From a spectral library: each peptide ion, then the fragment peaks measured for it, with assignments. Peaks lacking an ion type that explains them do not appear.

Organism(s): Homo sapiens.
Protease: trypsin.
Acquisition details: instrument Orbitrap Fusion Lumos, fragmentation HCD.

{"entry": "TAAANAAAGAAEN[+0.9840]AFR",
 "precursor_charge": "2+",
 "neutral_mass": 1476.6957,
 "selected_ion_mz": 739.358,
 "mass": [145.097, 155.081, 173.092, 175.119, 186.088, 201.086, 214.118, 226.118, 244.129, 257.125, 315.167, 328.162, 329.146, 393.226, 411.198, 412.184, 482.236, 483.221, 500.251, 508.258, 554.257, 708.340, 730.852, 779.373, 836.393, 907.432, 978.470, 1049.504, 1163.552, 1234.586, 1235.585, 1305.626],
 "h": [18, 10, 34, 30, 12, 9, 9, 15, 49, 20, 14, 9, 17, 19, 9, 21, 15, 25, 17, 10, 15, 22, 11, 16, 93, 94, 100, 53, 65, 19, 22, 13],
 "ion": ["a2", "b2-H2O", "b2", "y1", "int AN", "int AE", "int AAA", "b3-H2O", "b3", "int AAN", "b4", "int AAAN", "int GAAE", "y3", "b5-H2O", "b5-NH3", "b6-H2O", "b6-NH3", "b6", "y4", "b7-NH3", "y6", "p-NH3^2", "y7", "y8", "y9", "y10", "y11", "y12", "y13", "y13 isotope", "y14"]}
Match confidence: 98%

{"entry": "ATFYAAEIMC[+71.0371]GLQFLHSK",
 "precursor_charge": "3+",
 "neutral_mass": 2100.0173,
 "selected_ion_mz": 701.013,
 "mass": [173.092, 234.145, 272.125, 302.151, 306.146, 314.172, 371.203, 382.177, 385.208, 435.188, 484.288, 552.291, 631.356, 742.395, 774.391, 809.908, 849.417, 872.499, 891.447, 891.944, 929.522, 1103.567, 1234.609, 1347.694, 1348.691],
 "h": [23, 24, 27, 56, 12, 18, 29, 18, 19, 18, 19, 16, 30, 14, 25, 26, 13, 12, 19, 26, 68, 100, 81, 27, 29],
 "ion": ["b2", "y2", "int AAE", "b3-H2O", "int YAA", "int AEI", "y3", "int FYA", "int AAEI", "int YAAE", "y4", "y9^2", "y5", "y6-NH3", "y13^2", "y14^2", "b8-H2O", "y7", "y15^2", "y15^2 isotope", "y8", "y9", "y10", "y11", "y11 isotope"]}
Match confidence: 90%